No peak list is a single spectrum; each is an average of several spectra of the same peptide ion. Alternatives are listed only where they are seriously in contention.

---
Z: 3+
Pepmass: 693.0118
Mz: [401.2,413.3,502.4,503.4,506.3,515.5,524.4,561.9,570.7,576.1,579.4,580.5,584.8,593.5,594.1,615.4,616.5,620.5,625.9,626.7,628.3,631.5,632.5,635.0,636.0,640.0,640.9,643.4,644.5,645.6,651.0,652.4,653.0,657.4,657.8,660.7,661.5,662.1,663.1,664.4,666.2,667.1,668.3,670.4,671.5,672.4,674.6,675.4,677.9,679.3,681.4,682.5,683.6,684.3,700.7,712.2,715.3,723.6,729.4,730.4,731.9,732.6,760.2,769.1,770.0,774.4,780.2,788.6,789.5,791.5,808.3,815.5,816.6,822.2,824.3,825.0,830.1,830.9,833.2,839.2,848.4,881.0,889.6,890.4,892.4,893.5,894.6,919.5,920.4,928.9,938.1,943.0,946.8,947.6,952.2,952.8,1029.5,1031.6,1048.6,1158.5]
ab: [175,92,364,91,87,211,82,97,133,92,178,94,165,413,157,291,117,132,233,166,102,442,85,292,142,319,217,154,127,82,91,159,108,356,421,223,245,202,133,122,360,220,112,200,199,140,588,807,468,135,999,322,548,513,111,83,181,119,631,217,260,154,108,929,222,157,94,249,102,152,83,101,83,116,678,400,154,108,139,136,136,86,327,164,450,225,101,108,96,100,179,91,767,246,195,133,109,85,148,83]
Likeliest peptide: GQNLQHLQEHYNITPER, probability 99%
Modifications: none
Molecular formula: C89H137N29O29
Theoretical neutral mass: 2076.0137 Da
Intensity explained: 32%
Protein match: Eukaryotic translation initiation factor 3 subunit E (int6, O94513)
Protein positions: 124-140
Protein's organism: Schizosaccharomyces pombe
Order not shown by the fragments: G1-Q2, H6-L7, P15-E16
Peak identities:
401.2 → y3 +PER
502.4 → y4 +T
615.4 → y5 +I
729.4 → y6 +N
892.4 → y7 +Y
1029.5 → y8 +H
515.5 → y8(2+)
1158.5 → y9 +E
769.1 → y12(2+) +HLQ
833.2 → y13(2+) +Q
889.6 → y14(2+) +L
946.8 → y15(2+) +N
631.5 → y15(3+)
413.3 → b4
791.5 → b7 +QHL
919.5 → b8 +Q
1048.6 → b9 +E
731.9 → b12(2+) +HYN
788.6 → b13(2+) +I
839.2 → b14(2+) +T
952.2 → b16(2+) +PE
593.5 → b10(2+) or y14(3+)
503.4 → y4 iso1
616.5 → y5 iso1
730.4 → y6 iso1
893.5 → y7 iso1

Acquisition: Sample organism: Schizosaccharomyces pombe. How were the ions fragmented? By CID. Expect fragment mass errors of up to 0.5 m/z.